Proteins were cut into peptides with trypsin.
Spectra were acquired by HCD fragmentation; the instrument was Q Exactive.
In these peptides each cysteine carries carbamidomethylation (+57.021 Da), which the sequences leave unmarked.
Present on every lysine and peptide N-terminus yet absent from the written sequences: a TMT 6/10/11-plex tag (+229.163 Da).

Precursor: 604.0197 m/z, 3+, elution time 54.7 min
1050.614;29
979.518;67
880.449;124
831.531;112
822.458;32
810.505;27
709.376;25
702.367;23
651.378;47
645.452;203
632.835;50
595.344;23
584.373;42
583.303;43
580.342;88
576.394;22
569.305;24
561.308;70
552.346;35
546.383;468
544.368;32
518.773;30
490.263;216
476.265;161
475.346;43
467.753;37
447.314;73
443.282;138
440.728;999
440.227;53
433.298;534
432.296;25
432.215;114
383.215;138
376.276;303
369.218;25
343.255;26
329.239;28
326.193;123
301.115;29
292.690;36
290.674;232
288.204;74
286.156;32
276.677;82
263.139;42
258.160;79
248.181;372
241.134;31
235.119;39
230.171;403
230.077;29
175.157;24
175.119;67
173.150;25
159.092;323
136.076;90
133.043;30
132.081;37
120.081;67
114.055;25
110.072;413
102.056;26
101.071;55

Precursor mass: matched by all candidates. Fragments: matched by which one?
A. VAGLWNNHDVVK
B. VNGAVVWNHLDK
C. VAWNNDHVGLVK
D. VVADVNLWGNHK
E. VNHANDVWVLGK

Option: E; peptide: VNHANDVWVLGK.

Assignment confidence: confident
Ion assignments:
m/z 110.072: imm H
m/z 159.092: imm W
m/z 230.077: int ND
m/z 230.171: whole tag
m/z 258.160: int VW-CO
m/z 286.156: int VW
m/z 290.674: b_3²⁺
m/z 301.115: int AND
m/z 326.193: b_4²⁺
m/z 329.239: b_1
m/z 376.276: y_1
m/z 383.215: b_5²⁺
m/z 432.215: b_6-NH3²⁺
m/z 433.298: y_2
m/z 440.728: b_6²⁺
m/z 443.282: b_2
m/z 490.263: b_7²⁺
m/z 546.383: y_3
m/z 552.346: a_3
m/z 580.342: b_3
m/z 583.303: b_8²⁺
m/z 632.835: b_9²⁺
m/z 645.452: y_4
m/z 651.378: b_4
m/z 709.376: b_11-NH3²⁺
m/z 831.531: y_5
m/z 880.449: b_6
m/z 979.518: b_7